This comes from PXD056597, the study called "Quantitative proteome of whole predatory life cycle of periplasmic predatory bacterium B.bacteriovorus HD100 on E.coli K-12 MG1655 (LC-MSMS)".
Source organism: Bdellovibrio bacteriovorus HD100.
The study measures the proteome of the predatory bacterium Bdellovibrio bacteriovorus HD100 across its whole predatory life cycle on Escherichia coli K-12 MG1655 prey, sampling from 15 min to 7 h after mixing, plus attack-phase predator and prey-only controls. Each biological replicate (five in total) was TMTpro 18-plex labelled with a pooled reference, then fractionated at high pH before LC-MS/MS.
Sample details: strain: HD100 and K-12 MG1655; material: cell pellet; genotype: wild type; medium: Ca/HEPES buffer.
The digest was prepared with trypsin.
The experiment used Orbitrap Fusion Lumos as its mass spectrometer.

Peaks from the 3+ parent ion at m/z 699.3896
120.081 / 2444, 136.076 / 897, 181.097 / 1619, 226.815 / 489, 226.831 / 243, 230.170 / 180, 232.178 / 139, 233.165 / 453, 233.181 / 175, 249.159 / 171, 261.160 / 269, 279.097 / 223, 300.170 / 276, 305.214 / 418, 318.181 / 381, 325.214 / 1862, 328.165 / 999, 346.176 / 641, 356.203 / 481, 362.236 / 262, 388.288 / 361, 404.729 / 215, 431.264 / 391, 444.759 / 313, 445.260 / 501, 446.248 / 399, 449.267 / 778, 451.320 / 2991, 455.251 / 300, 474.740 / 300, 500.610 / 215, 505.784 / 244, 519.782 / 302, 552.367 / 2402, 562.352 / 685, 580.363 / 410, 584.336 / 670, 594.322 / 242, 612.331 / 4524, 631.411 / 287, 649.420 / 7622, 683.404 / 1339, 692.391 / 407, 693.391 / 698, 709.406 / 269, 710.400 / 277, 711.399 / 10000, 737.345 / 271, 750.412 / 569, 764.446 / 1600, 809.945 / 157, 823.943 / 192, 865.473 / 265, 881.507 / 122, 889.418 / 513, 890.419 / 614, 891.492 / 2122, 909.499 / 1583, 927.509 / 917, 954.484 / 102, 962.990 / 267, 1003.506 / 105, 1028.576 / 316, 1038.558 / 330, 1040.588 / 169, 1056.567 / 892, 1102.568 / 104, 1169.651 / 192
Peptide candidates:
1) (+304.21)-GSYVPTFIYDPTK(+304.21) (confidence 99%)
Calculated mass: 2095.1487 Da | Intensity explained: 80% | From protein: Uncharacterized protein (Bd2483, Q6MKC1) | Protein's organism: Bdellovibrio bacteriovorus | Measured neutral mass: 2095.147 Da | Stretches of unproven order: P5-T6
Assigned peaks:
120.08: immonium F
136.08: immonium Y
233.17: internal FI-CO
261.16: internal FI
279.10: internal YD
305.21: whole tag
325.21: y3++
328.17: internal PTF-H2O
346.18: internal PTF
362.24: b1
449.27: b2
451.32: y1
455.25: y5-H2O++
552.37: y2
584.34: a3
594.32: b3-H2O
612.33: b3
631.41: y3-H2O
649.42: y3
683.40: a4
693.39: y9++
711.40: b4
737.35: internal PTFIYD
764.45: y4
881.51: a6
891.49: b6-H2O
909.50: b6
927.51: y5
1028.58: a7
1038.56: b7-H2O
1040.59: y6
1056.57: b7
1169.65: b8